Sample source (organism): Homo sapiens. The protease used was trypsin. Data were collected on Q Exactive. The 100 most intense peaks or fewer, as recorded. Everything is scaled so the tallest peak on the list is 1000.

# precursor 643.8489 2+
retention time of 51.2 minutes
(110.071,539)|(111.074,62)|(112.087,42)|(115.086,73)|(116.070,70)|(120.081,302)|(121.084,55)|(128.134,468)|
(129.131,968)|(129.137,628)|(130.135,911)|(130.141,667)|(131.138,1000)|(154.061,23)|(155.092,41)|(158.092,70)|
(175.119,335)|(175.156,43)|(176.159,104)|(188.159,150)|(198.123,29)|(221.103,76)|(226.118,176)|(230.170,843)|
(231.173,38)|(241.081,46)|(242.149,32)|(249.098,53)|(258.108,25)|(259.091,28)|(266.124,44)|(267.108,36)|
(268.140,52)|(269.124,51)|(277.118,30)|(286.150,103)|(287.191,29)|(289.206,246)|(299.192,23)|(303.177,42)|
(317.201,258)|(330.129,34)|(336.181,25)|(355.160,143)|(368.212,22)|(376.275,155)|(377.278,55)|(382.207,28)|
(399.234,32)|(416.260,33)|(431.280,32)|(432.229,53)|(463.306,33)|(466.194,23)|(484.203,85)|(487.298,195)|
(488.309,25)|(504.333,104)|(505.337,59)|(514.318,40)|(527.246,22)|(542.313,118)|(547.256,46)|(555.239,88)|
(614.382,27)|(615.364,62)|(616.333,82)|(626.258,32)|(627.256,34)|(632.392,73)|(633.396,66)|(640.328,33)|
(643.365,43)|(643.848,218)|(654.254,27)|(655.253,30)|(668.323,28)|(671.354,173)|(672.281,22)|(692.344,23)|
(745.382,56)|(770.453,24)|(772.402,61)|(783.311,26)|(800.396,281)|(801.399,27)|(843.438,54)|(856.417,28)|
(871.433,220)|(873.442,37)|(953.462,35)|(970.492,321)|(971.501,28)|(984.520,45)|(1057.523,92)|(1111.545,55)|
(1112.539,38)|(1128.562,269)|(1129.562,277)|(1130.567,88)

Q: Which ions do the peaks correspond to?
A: y1 +R (175.119); y2 +Q (303.177); y3 +L (416.260); y4 +A (487.298); y6 +EE (745.382); y7 +Q (873.442); y8 +P (970.492); b1 +[TMT6plex]-S (317.201); b3 +PQ (542.313); b4 +E (671.354); b5 +E (800.396); b6 +A (871.433); b7 +L (984.520); y1-NH3 (158.092); y2-NH3 (286.150); y3-NH3 (399.234); y7-NH3 (856.417); y8-NH3 (953.462); a1 (289.206); a3 (514.318); a5 (772.402); a6 (843.438); prec++ (643.848); internal EEA (330.129); internal PQE (355.160); internal PQEE (484.203); internal PQEEA (555.239); internal PQEEAL (668.323); imm(R-NH3) (112.087); whole tag (230.170); tag reporter (128.134); tag reporter (129.131); tag reporter (129.137); tag reporter (130.135); tag reporter (130.141); tag reporter (131.138); whole tag isotope (231.173); b5 isotope (801.399); y8 isotope (971.501)

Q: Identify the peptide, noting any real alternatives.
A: [TMT6plex]-SPQEEALQR
Estimated probability: 0.99

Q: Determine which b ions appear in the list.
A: b1, b3, b4, b5, b6 and b7.

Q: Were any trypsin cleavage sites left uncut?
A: No missed cleavages.